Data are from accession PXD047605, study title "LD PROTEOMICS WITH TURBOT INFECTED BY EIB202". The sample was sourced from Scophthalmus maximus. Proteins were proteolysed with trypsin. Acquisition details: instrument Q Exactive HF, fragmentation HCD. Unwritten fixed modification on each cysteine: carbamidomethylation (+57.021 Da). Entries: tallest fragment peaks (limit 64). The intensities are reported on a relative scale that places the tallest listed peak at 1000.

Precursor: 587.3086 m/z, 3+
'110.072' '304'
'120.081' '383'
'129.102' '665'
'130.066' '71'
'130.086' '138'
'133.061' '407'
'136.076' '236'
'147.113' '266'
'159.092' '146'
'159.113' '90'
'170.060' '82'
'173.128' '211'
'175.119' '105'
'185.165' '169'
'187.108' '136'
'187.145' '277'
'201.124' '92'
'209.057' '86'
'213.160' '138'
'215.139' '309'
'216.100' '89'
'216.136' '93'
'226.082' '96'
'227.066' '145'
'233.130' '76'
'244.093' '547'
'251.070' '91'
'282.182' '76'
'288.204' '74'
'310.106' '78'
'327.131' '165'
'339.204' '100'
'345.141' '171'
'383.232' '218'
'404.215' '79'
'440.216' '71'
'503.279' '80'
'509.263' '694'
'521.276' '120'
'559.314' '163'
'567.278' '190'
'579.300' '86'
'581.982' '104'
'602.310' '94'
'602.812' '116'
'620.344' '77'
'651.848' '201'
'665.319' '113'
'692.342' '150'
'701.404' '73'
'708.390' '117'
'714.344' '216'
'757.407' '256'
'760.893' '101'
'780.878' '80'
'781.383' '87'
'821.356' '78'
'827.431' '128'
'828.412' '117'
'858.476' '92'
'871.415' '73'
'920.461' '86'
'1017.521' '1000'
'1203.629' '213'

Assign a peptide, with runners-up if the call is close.
DQTLVSVPYHVCTLK
Est. probability: 99%

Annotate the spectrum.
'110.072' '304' imm H
'120.081' '383' ?
'129.102' '665' y1-H2O
'130.066' '71' ?
'130.086' '138' y1-NH3
'133.061' '407' ?
'136.076' '236' imm Y
'147.113' '266' y1
'159.092' '146' ?
'159.113' '90' int(VS-CO)
'170.060' '82' ?
'173.128' '211' ?
'175.119' '105' ?
'185.165' '169' int(LV-CO)
'187.108' '136' int(VS)
'187.145' '277' int(TL-CO)
'201.124' '92' ?
'209.057' '86' ?
'213.160' '138' int(LV)
'215.139' '309' int(TL)
'216.100' '89' a2
'216.136' '93' ?
'226.082' '96' b2-H2O
'227.066' '145' b2-NH3
'233.130' '76' ?
'244.093' '547' b2
'251.070' '91' ?
'282.182' '76' ?
'288.204' '74' ?
'310.106' '78' ?
'327.131' '165' b3-H2O
'339.204' '100' ?
'345.141' '171' b3
'383.232' '218' int(VSVP)
'404.215' '79' ?
'440.216' '71' b4-H2O
'503.279' '80' ?
'509.263' '694' y8^2+
'521.276' '120' y4
'559.314' '163' ?
'567.278' '190' ?
'579.300' '86' ?
'581.982' '104' ?
'602.310' '94' y10^2+
'602.812' '116' y10^2+ isotope
'620.344' '77' y5
'651.848' '201' y11^2+
'665.319' '113' ?
'692.342' '150' ?
'701.404' '73' ?
'708.390' '117' y12^2+
'714.344' '216' ?
'757.407' '256' y6
'760.893' '101' ?
'780.878' '80' ?
'781.383' '87' ?
'821.356' '78' ?
'827.431' '128' ?
'828.412' '117' ?
'858.476' '92' ?
'871.415' '73' ?
'920.461' '86' y7
'1017.521' '1000' y8
'1203.629' '213' y10
Likely interfering peptide: SKPLQVGPQLFYAEGK/3 at m/z 587.99, with b2 216.136, y4 404.215, y5 567.278, y6 714.344, y7 827.431